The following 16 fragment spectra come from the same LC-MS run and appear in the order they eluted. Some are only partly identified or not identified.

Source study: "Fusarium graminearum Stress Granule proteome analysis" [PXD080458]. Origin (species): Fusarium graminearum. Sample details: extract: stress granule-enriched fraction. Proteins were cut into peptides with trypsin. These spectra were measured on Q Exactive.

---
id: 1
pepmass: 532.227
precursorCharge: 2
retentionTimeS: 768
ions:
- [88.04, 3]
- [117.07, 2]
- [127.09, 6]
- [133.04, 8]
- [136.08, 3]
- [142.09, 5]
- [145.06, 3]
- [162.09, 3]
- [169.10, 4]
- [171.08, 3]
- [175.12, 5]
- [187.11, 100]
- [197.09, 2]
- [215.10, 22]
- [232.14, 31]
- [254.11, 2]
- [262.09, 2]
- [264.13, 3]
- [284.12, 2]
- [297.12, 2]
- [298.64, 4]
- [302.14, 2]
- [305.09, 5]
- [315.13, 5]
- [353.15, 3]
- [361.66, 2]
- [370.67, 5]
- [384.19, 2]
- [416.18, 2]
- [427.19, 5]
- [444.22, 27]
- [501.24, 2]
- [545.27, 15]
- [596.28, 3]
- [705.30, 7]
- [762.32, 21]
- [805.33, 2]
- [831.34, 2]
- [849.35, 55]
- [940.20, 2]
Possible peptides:
1. DVSGC(+57.02)TPDGR - very strong, 99%
Elemental formula: C40H66N14O18S; From protein: Cytochrome c peroxidase, mitochondrial (CCP1, Q4ING3); Protein positions: 198-207; Order taken from the database: D1-V2, P7-D8
Interpreted peaks: a1 at 88.04, SG-28 internal at 117.07, imm C(cam) at 133.04, SG internal at 145.06, y1 at 175.12, a2 at 187.11, b2-18 at 197.09, b2 at 215.10, y2 at 232.14, C(+57.02)T internal at 262.09, y5-18^2 at 264.13, b3-18 at 284.12, b3 at 302.14, SGC(+57.02) internal at 305.09, y6^2 at 353.15, y8-18^2 at 416.18, y4-17 at 427.19, y4 at 444.22, y5 at 545.27, y6 at 705.30, y7 at 762.32, y8-18 at 831.34, y8 at 849.35

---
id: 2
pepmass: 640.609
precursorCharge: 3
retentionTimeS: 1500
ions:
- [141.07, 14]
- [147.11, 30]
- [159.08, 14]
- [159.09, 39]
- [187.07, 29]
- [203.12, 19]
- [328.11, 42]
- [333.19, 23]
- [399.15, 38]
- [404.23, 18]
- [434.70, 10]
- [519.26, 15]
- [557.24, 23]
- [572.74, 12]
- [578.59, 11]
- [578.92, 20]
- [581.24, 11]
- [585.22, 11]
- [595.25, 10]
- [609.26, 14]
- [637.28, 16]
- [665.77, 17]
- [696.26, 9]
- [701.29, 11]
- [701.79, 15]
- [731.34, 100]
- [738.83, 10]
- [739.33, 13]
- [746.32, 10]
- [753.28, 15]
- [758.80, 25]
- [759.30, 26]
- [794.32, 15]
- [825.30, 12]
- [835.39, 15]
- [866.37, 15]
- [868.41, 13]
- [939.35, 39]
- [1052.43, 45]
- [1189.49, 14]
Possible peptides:
1. ADAGEHDENIHPDDAWK - very strong, 99%
Elemental formula: C81H114N24O31; From protein: Phosphoribosylaminoimidazole-succinocarboxamide synthase (FUG_LOCUS392028, A0A2H3GG72); Protein positions: 160-176; Order taken from the database: A1-D2, A3-E5, P12-D13
Interpreted peaks: y1 at 147.11, a2 at 159.08, imm W at 159.09, b2 at 187.07, PDD internal at 328.11, y2 at 333.19, PDDA internal at 399.15, y3 at 404.23, y7^2 at 434.70, y4 at 519.26, b6 at 581.24, b11^2 at 595.25, b7 at 696.26, b13^2 at 701.29, b13^2+i at 701.79, y6 at 731.34, y12^2 at 738.83, y12^2+i at 739.33, b14^2 at 758.80, b14^2+i at 759.30, b15^2 at 794.32, b8 at 825.30, b9 at 939.35, b10 at 1052.43, b11 at 1189.49

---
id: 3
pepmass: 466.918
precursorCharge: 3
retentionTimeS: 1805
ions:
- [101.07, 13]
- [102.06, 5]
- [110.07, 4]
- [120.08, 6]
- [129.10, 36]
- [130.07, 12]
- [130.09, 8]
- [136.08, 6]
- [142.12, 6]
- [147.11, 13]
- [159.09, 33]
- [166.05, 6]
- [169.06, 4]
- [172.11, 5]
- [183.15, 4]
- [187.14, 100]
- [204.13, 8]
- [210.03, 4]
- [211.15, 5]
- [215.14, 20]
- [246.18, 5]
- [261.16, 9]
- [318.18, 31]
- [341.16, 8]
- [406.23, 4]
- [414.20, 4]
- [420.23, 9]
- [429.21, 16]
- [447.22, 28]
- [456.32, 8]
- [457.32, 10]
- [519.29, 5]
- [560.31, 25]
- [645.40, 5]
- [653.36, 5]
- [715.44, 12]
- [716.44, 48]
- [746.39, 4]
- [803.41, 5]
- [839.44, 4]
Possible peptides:
1. LKQEPGWLEGGGK - very strong, 99%
Elemental formula: C63H99N17O19; From protein: Tryptophan synthase beta chain-like PALP domain-containing protein (FUG_LOCUS35182, A0A2H3FTP3); Protein positions: 92-104; Order taken from the database: L1-P5
Interpreted peaks: imm Q at 101.07, imm E at 102.06, y1-18 at 129.10, y1-17 at 130.09, y1 at 147.11, imm W at 159.09, y2 at 204.13, y3 at 261.16, y4 at 318.18, PGW internal at 341.16, b7^2 at 420.23, y5-18 at 429.21, y5 at 447.22, y6 at 560.31, b6 at 653.36, y7 at 746.39, y8 at 803.41, b7 at 839.44

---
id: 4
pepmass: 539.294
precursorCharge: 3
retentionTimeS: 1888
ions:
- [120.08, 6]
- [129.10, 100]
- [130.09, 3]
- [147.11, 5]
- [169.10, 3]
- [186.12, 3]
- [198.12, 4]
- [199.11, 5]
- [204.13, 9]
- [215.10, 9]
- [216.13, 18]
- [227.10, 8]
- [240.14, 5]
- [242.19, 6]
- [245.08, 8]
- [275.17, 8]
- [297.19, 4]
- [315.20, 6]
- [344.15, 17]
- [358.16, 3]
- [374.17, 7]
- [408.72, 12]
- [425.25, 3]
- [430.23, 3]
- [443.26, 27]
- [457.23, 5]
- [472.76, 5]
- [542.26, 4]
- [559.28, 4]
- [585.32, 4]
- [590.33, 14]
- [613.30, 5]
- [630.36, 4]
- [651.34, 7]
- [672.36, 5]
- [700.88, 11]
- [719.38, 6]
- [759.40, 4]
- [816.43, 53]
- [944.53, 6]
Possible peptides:
1. SKVDELKPEFPAAGK - very strong, 99%
Elemental formula: C73H118N18O23; From protein: Uncharacterized protein (FUG_LOCUS179154, A0A2H3H159); Protein positions: 265-279; Order taken from the database: S1-K2, P11-A12
Interpreted peaks: imm F at 120.08, y1-18 at 129.10, y1-17 at 130.09, y1 at 147.11, PA internal at 169.10, y2-18 at 186.12, b2-18 at 198.12, b2-17 at 199.11, y2 at 204.13, VD internal at 215.10, b2 at 216.13, PE internal at 227.10, PAA internal at 240.14, LK internal at 242.19, DE internal at 245.08, y3 at 275.17, b3-18 at 297.19, b3 at 315.20, VDE internal at 344.15, DEL internal at 358.16, PEF internal at 374.17, y8^2 at 408.72, b4 at 430.23, y5 at 443.26, VDEL internal at 457.23, y9^2 at 472.76, PEFPA internal at 542.26, b5 at 559.28, y11-17^2 at 585.32, y6 at 590.33, PEFPAA internal at 613.30, y12^2 at 651.34, b6 at 672.36, y13^2 at 700.88, y7 at 719.38, y8 at 816.43, y9 at 944.53

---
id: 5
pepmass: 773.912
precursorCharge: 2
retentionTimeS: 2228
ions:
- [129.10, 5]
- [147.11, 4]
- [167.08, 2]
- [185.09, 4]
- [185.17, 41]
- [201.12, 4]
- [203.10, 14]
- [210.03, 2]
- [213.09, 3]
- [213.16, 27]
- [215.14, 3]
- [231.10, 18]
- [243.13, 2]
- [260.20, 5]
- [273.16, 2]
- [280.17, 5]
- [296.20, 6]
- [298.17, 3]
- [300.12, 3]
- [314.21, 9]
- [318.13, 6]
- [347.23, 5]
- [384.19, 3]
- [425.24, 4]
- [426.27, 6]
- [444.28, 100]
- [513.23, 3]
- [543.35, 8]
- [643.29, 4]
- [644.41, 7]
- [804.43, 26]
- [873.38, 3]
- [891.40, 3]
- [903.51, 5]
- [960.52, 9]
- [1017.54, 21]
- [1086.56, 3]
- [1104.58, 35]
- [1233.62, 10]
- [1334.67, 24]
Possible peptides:
1. LVTESGGVC(+57.02)TVPSLK - very strong, 99%
Elemental formula: C66H115N17O23S; From protein: tRNA-binding domain-containing protein (FUG_LOCUS89269, A0A2H3HA02); Protein positions: 371-385; Order taken from the database: L1-V2, G7-V8
Interpreted peaks: y1-18 at 129.10, y1 at 147.11, PS-18 internal at 167.08, PS internal at 185.09, a2 at 185.17, VT internal at 201.12, TE-28 internal at 203.10, TE-18 internal at 213.09, b2 at 213.16, TE internal at 231.10, y2 at 260.20, TVP-18 internal at 280.17, b3-18 at 296.20, TVP internal at 298.17, TES-18 internal at 300.12, b3 at 314.21, TES internal at 318.13, y3 at 347.23, b4-18 at 425.24, y4-18 at 426.27, y4 at 444.28, y5 at 543.35, y6 at 644.41, y7 at 804.43, y9 at 960.52, y10 at 1017.54, y11-18 at 1086.56, y11 at 1104.58, y12 at 1233.62, y13 at 1334.67

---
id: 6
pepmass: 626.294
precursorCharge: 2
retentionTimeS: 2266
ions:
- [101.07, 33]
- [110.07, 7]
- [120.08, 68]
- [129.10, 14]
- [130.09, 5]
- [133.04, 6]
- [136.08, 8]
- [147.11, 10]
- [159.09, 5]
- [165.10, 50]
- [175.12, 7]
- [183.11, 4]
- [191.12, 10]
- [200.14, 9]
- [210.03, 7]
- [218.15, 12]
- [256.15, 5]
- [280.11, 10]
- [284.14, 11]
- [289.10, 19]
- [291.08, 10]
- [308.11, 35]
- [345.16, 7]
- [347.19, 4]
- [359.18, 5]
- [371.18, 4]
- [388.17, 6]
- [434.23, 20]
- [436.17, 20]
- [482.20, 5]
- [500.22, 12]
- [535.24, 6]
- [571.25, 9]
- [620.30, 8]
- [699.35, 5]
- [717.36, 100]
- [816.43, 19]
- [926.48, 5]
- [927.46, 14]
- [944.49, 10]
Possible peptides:
1. FC(+57.02)QVPWSEAK - very strong, 99%
Elemental formula: C57H82N14O16S; Order taken from the database: F1-C2
Interpreted peaks: imm Q at 101.07, imm F at 120.08, y1-18 at 129.10, y1-17 at 130.09, imm C(cam) at 133.04, y1 at 147.11, imm W at 159.09, y2-18 at 200.14, y2 at 218.15, PW-28 internal at 256.15, a2 at 280.11, PW internal at 284.14, C(+57.02)Q internal at 289.10, b2 at 308.11, y3 at 347.19, y6^2 at 359.18, PWS internal at 371.18, C(+57.02)QV internal at 388.17, y4 at 434.23, b3 at 436.17, PWSE internal at 500.22, b4 at 535.24, y5 at 620.30, y6-18 at 699.35, y6 at 717.36, y7 at 816.43, y8-18 at 926.48, y8-17 at 927.46, y8 at 944.49

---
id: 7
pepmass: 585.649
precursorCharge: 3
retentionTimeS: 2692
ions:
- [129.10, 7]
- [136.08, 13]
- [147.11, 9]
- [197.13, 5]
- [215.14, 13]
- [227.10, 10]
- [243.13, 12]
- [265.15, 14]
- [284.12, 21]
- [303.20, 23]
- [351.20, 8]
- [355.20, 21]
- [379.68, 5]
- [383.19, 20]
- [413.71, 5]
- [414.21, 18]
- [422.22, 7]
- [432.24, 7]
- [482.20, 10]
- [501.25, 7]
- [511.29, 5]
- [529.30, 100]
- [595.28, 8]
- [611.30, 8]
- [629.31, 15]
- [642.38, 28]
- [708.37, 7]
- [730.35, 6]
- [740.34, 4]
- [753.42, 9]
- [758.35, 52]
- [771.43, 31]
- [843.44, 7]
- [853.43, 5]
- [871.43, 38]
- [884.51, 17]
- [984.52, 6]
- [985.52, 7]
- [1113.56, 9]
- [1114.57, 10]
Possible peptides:
1. YIHSQELLEIPEGVK - very strong, 99%
Elemental formula: C80H127N19O25; From protein: Large ribosomal subunit protein uL6 alpha-beta domain-containing protein (FUG_LOCUS257726, A0A2H3FXB5); Protein positions: 60-74; Order taken from the database: Y1-H3, G13-V14
Interpreted peaks: y1-18 at 129.10, imm Y at 136.08, y1 at 147.11, EL-28 internal at 215.14, PE internal at 227.10, EL internal at 243.13, y5^2 at 265.15, PEG internal at 284.12, y3 at 303.20, b6^2 at 379.68, PEGV internal at 383.19, b3 at 414.21, y4 at 432.24, HSQE internal at 482.20, b4 at 501.25, y5-18 at 511.29, y5 at 529.30, b5-18 at 611.30, b5 at 629.31, y6 at 642.38, a6 at 730.35, b6-18 at 740.34, y7-18 at 753.42, b6 at 758.35, y7 at 771.43, a7 at 843.44, b7-18 at 853.43, b7 at 871.43, y8 at 884.51, b8 at 984.52, b8+i at 985.52, b9 at 1113.56, b9+i at 1114.57

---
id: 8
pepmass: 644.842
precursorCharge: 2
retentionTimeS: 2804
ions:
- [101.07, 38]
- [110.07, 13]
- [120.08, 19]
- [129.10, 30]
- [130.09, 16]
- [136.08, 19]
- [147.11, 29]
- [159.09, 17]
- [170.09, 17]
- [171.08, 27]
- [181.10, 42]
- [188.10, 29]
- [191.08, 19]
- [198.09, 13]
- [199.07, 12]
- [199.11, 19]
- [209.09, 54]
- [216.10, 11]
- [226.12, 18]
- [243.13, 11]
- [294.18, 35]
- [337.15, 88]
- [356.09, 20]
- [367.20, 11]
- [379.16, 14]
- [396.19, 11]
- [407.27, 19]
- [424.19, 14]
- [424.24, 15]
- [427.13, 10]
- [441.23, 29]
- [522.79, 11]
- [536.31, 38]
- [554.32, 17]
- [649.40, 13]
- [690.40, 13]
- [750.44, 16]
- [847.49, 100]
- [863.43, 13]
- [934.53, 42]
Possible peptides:
1. EPQSPTIELFK - very strong, 99%
Elemental formula: C59H93N13O19; From protein: Decapping nuclease RAI1 (RAI1, Q4I613); Protein positions: 337-347; Order taken from the database: E1-Q3
Interpreted peaks: imm Q at 101.07, imm F at 120.08, y1-18 at 129.10, y1-17 at 130.09, y1 at 147.11, QS-28 internal at 188.10, QS-18 internal at 198.09, a2 at 199.11, b2-18 at 209.09, QS internal at 216.10, PQ internal at 226.12, IE internal at 243.13, y2 at 294.18, b3-18 at 337.15, y3 at 407.27, PTIE internal at 441.23, y9-18^2 at 522.79, y4 at 536.31, PTIEL internal at 554.32, y5 at 649.40, y6 at 750.44, y7 at 847.49, y8 at 934.53

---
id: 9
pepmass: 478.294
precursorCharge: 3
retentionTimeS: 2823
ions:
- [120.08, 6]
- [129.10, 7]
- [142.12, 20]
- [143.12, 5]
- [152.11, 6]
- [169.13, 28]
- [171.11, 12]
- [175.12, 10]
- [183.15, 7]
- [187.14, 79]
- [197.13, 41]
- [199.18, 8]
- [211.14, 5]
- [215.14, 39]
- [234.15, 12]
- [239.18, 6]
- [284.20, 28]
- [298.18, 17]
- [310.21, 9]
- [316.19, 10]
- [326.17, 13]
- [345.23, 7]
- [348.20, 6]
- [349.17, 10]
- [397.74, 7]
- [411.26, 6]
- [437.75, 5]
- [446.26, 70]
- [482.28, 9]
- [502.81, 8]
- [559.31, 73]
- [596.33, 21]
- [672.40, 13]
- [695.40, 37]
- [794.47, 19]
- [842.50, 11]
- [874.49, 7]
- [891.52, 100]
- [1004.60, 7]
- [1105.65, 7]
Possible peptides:
1. ITLTLPVVNHAVR - very strong, 99%
Elemental formula: C65H113N19O17; From protein: 6-phosphogluconolactonase (FUG_LOCUS244953, A0A2H3G4J2); Protein positions: 191-203; Order taken from the database: I1-T2, A11-V12
Interpreted peaks: AV-28 internal at 143.12, AV internal at 171.11, y1 at 175.12, LP-28 internal at 183.15, a2 at 187.14, b2-18 at 197.13, LP internal at 211.14, b2 at 215.14, TLT-18 internal at 298.18, b3-18 at 310.21, TLT internal at 316.19, y3 at 345.23, y6^2 at 348.20, y7^2 at 397.74, b4-18 at 411.26, y8-17^2 at 437.75, y8^2 at 446.26, y4 at 482.28, y9^2 at 502.81, y5 at 596.33, y6 at 695.40, y7 at 794.47, y8-17 at 874.49, y8 at 891.52, y9 at 1004.60, y10 at 1105.65

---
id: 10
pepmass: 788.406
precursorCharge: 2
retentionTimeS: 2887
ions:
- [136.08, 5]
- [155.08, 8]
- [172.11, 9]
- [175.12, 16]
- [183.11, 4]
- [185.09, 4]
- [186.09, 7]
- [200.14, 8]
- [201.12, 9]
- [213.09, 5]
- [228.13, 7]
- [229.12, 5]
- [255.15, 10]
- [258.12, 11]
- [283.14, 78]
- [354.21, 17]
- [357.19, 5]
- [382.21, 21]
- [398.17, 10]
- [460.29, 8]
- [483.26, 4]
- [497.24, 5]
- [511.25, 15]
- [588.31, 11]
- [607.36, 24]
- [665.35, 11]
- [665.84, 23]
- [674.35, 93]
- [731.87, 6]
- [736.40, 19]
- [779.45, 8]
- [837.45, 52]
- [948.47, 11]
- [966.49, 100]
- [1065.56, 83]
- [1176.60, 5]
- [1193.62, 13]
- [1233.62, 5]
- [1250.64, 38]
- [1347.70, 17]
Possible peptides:
1. IDPGQVETEFSVVR - very strong, 99%
Elemental formula: C69H110N18O24; Order taken from the database: S11-V13
Interpreted peaks: PG internal at 155.08, y1 at 175.12, DP-28 internal at 185.09, GQ internal at 186.09, QV-28 internal at 200.14, a2 at 201.12, DP internal at 213.09, QV internal at 228.13, b2 at 229.12, PGQ internal at 283.14, PGQV internal at 382.21, DPGQ internal at 398.17, y4 at 460.29, a5 at 483.26, b5 at 511.25, y10-18^2 at 588.31, y5 at 607.36, y12-18^2 at 665.35, y12-17^2 at 665.84, y12^2 at 674.35, y13^2 at 731.87, y6 at 736.40, y7 at 837.45, y8-18 at 948.47, y8 at 966.49, y9 at 1065.56, y10-17 at 1176.60, y10 at 1193.62, y11-17 at 1233.62, y11 at 1250.64, y12 at 1347.70

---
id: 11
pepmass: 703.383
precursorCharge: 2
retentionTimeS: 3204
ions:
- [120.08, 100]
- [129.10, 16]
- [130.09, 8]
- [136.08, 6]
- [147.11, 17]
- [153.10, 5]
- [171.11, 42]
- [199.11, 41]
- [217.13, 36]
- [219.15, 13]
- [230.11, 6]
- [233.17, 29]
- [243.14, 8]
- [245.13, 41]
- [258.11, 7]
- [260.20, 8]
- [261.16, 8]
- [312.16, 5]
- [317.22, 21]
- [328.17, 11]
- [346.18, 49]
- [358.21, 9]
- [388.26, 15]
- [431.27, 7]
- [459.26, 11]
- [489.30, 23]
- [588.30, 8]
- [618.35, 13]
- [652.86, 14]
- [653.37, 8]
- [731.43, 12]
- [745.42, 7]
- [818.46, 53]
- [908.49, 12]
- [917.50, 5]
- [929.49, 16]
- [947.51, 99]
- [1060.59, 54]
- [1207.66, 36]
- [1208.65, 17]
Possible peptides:
1. TPFIESLETAGLK - very strong, 99%
Elemental formula: C64H104N14O21; From protein: Ribosomal protein S15 (FUG_LOCUS562327, A0A2H3HJT3); Protein positions: 88-100; Order taken from the database: none
Interpreted peaks: imm F at 120.08, y1-18 at 129.10, y1-17 at 130.09, y1 at 147.11, a2 at 171.11, b2 at 199.11, PF-28 internal at 217.13, TAG internal at 230.11, FI-28 internal at 233.17, IE internal at 243.14, PF internal at 245.13, y2 at 260.20, FI internal at 261.16, y3 at 317.22, b3-18 at 328.17, b3 at 346.18, PFI internal at 358.21, y4 at 388.26, a4 at 431.27, b4 at 459.26, y5 at 489.30, b5 at 588.30, y6 at 618.35, y12^2 at 652.86, y7 at 731.43, y8 at 818.46, y9-18 at 929.49, y9 at 947.51, y10 at 1060.59, y11 at 1207.66

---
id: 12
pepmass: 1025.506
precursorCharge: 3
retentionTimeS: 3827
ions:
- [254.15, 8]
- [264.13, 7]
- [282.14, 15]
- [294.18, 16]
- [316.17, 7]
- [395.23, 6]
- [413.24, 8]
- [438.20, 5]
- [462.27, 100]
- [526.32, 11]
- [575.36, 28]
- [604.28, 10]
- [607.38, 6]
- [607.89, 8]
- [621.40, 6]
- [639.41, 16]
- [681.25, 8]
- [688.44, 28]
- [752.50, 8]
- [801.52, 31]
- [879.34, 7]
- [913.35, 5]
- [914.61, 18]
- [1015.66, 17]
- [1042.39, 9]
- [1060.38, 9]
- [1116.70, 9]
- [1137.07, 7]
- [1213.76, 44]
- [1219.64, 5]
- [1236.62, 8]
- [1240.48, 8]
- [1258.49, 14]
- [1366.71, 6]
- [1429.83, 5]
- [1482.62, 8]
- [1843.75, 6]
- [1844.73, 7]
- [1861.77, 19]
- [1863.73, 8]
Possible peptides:
1. LSASNMPTPHDTDDYSEPTTLLLLPAFK - strong, 90%
Elemental formula: C137H212N32O46S; Order taken from the database: L1-M6, P7-T8, P9-D14, S16-E17, P25-A26, F27-K28
Interpreted peaks: b3-18 at 254.15, y2 at 294.18, PAF internal at 316.17, PTTL internal at 413.24, y4 at 462.27, PTTLL internal at 526.32, y5 at 575.36, b6 at 604.28, y11^2 at 607.38, y11^2+i at 607.89, PTTLLL internal at 639.41, PHDTDD internal at 681.25, y6 at 688.44, y7 at 801.52, y8 at 914.61, y9 at 1015.66, y10 at 1116.70, y20^2 at 1137.07, y11 at 1213.76, y13 at 1429.83, b14 at 1482.62, b17-18 at 1843.75, b17-17 at 1844.73, b17 at 1861.77

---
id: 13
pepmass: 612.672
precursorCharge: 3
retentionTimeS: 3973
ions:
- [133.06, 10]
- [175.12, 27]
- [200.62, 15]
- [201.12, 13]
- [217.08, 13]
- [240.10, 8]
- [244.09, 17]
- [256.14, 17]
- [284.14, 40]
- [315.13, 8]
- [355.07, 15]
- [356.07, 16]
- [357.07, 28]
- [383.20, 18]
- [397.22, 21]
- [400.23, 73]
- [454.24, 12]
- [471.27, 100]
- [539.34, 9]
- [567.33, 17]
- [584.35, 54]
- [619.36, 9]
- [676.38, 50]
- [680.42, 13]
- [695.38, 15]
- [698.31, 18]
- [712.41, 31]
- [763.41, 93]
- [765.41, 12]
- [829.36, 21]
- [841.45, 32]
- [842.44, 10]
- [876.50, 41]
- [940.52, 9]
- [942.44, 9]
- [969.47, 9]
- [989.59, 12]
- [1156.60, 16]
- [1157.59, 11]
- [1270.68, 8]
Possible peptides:
1. LGLPWISEVEQIAPQR - very strong, 99%
Elemental formula: C84H134N22O24; From protein: Methylthioribulose-1-phosphate dehydratase (MDE1, A0A2H3G270); Protein positions: 240-255; Order taken from the database: L1-W5, S7-E8, P14-Q15
Interpreted peaks: y1 at 175.12, y3^2 at 200.62, IS internal at 201.12, SE internal at 217.08, PW-28 internal at 256.14, PW internal at 284.14, y3-17 at 383.20, LPW internal at 397.22, y3 at 400.23, y4-17 at 454.24, y4 at 471.27, a5 at 539.34, b5 at 567.33, y5 at 584.35, b6 at 680.42, y6-17 at 695.38, y6 at 712.41, y7 at 841.45, y8 at 940.52, y10 at 1156.60

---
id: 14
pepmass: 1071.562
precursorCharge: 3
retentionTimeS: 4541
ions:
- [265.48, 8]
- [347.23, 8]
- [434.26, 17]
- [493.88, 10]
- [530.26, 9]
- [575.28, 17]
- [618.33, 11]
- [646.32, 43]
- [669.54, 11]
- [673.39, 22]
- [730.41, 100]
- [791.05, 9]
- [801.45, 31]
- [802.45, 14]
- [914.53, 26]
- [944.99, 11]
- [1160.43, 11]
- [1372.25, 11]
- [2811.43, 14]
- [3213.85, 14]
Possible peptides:
1. GAEFVAAPVFGAPEMAEAGQLVGVLAGPAASVTK - weak, 60%
Interpreted peaks: y3 at 347.23, y4 at 434.26, b6 at 575.28, a7 at 618.33, b7 at 646.32, y7 at 673.39, y8 at 730.41, y9 at 801.45, y10 at 914.53

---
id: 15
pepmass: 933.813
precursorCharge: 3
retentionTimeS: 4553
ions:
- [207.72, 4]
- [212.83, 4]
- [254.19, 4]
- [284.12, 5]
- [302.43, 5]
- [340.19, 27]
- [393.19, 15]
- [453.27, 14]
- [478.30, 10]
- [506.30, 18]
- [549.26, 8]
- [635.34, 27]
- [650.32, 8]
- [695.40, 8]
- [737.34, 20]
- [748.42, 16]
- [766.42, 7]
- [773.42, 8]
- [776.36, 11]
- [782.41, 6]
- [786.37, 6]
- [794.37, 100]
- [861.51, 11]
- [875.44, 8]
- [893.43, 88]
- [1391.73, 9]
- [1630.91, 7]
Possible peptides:
1. (-17.03)-QIAPIELLEASKDTAETLVGSTSEASR - strong, 90%
Elemental formula: C119H199N31O46; From protein: Uncharacterized protein (FUG_LOCUS431686, A0A2H3FJ05); Protein positions: 224-250; Order taken from the database: Q1-I5, E9-D13, T14-A15, E16-L18, S23-R27
Interpreted peaks: PIE internal at 340.19, PIEL internal at 453.27, a5 at 478.30, b5 at 506.30, y5 at 549.26, b6 at 635.34, y6 at 650.32, PIELLE internal at 695.40, y7 at 737.34, b7 at 748.42, b15-18^2 at 773.42, y8-18 at 776.36, b15^2 at 782.41, y8 at 794.37, b8 at 861.51, y9 at 893.43, b13 at 1391.73

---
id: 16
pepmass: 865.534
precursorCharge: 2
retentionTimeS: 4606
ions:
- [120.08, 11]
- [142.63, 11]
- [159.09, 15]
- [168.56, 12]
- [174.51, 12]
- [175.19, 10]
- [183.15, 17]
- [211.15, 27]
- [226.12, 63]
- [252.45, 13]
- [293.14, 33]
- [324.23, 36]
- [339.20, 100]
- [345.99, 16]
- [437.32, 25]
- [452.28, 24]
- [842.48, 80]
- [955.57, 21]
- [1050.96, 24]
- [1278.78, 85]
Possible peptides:
1. IPQLPLIIPEVIWAK - strong, 90%
Elemental formula: C86H140N18O19; From protein: ABC1 atypical kinase-like domain-containing protein (FUG_LOCUS179085, A0A4E9DGI8); Protein positions: 305-319; Order taken from the database: I1-P2, P5-I7, P9-K15
Interpreted peaks: imm W at 159.09, a2 at 183.15, b2 at 211.15, PQ internal at 226.12, LPL internal at 324.23, b3 at 339.20, LPLI internal at 437.32, b4 at 452.28, y7 at 842.48, y8 at 955.57, y11 at 1278.78